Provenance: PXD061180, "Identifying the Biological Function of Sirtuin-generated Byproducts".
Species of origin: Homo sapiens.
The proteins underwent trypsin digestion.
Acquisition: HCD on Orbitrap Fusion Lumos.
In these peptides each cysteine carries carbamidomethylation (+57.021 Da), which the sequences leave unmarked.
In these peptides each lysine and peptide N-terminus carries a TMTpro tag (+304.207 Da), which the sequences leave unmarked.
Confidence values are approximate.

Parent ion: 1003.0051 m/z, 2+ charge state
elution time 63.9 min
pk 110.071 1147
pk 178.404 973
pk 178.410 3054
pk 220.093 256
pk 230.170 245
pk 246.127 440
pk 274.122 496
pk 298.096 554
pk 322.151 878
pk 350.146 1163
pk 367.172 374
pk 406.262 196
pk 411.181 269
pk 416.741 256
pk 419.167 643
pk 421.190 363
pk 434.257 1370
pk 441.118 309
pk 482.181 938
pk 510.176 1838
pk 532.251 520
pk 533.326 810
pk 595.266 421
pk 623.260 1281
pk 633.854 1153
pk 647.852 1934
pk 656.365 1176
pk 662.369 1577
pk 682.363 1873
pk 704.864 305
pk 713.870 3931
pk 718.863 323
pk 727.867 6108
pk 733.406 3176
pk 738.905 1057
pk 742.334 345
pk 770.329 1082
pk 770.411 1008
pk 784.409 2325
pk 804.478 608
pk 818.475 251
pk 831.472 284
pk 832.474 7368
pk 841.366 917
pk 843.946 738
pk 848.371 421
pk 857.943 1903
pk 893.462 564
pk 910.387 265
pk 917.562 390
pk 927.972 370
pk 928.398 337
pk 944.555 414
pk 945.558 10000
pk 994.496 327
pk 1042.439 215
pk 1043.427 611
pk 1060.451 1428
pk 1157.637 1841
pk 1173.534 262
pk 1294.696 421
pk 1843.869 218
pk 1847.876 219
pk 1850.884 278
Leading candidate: EVEAVIPDHCIFASN - 99%
PTMs: only the fixed ones
Chemical formula: C82[13C]7H138N20[15N]2O28S
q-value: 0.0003
Measured neutral mass: 2003.996 Da
Stretches of unproven order: P7-D8, S14-N15
Assignments: 110.071 (imm H); 220.093 (y2); 246.127 (internal CI-CO); 274.122 (internal CI); 298.096 (internal HC); 350.146 (internal PDH); 406.262 (a1); 411.181 (internal HCI); 421.190 (internal CIF); 434.257 (b1); 510.176 (internal PDHC); 533.326 (b2); 623.260 (internal PDHCI); 647.852 (b9^2); 662.369 (b3); 718.863 (b10-H2O^2); 727.867 (b10^2); 733.406 (b4); 770.329 (internal PDHCIF); 784.409 (b11^2); 804.478 (a5); 832.474 (b5); 848.371 (y7); 857.943 (b12^2); 893.462 (b13^2); 917.562 (a6); 927.972 (b14-H2O^2); 945.558 (b6); 994.496 (prec-NH3^2); 1042.439 (y9-H2O); 1043.427 (y9-NH3); 1060.451 (y9); 1157.637 (b8); 1173.534 (y10); 1294.696 (b9)